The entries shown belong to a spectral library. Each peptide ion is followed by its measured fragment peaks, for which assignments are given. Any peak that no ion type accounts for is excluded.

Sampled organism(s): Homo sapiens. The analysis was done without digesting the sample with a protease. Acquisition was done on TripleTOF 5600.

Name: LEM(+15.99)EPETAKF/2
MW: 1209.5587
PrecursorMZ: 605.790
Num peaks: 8
215.139 33 a2
243.136 42 b2
294.186 28 y2
390.174 33 b3
549.246 20 y9++
692.359 82 y6
821.408 28 y7
968.441 100 y8
Probability correct: 0.99